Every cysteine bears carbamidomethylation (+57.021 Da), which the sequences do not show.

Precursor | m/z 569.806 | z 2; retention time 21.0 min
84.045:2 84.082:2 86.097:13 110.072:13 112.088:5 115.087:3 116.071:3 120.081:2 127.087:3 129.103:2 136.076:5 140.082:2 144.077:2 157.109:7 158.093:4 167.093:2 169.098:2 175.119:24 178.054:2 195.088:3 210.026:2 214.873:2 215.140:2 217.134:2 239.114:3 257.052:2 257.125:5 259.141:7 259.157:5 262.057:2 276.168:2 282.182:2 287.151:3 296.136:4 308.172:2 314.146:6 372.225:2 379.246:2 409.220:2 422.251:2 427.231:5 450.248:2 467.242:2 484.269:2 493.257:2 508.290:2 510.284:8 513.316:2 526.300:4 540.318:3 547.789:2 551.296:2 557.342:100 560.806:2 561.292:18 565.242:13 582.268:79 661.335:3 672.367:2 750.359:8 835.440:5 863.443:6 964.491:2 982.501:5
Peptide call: RFYDPALTR
Estimated confidence: near certain
Matched intensity: 73% | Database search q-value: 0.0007
Marked peaks:
84.045 2 n/a
84.082 2 n/a
86.097 13 L/I immonium
110.072 13 n/a
112.088 5 R-NH3 immonium
115.087 3 n/a
116.071 3 n/a
120.081 2 F immonium
127.087 3 n/a
129.103 2 n/a
136.076 5 Y immonium
140.082 2 n/a
144.077 2 n/a
157.109 7 y1-H2O
158.093 4 y1-NH3
167.093 2 n/a
169.098 2 PA internal
175.119 24 y1
178.054 2 n/a
195.088 3 n/a
210.026 2 n/a
214.873 2 n/a
215.140 2 LT internal
217.134 2 n/a
239.114 3 n/a
257.052 2 n/a
257.125 5 n/a
259.141 7 y2-NH3
259.157 5 n/a
262.057 2 n/a
276.168 2 y2
282.182 2 PAL internal
287.151 3 b2-NH3
296.136 4 n/a
308.172 2 n/a
314.146 6 n/a
372.225 2 y3-NH3
379.246 2 n/a
409.220 2 n/a
422.251 2 n/a
427.231 5 n/a
450.248 2 n/a
467.242 2 b3
484.269 2 n/a
493.257 2 n/a
508.290 2 n/a
510.284 8 n/a
513.316 2 n/a
526.300 4 n/a
540.318 3 y5-NH3
547.789 2 n/a
551.296 2 n/a
557.342 100 y5
560.806 2 n/a
561.292 18 parent-NH3++
565.242 13 b4-NH3
582.268 79 b4
661.335 3 n/a
672.367 2 y6
750.359 8 b6
835.440 5 y7
863.443 6 b7
964.491 2 b8
982.501 5 y8

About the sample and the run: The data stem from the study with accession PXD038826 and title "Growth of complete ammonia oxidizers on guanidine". organism=Candidatus Nitrospira inopinata. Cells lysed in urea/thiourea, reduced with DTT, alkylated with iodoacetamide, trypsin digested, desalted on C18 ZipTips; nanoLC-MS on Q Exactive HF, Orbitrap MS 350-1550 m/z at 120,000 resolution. Digestion protease: trypsin. Recorded with HCD fragmentation (instrument: Q Exactive HF).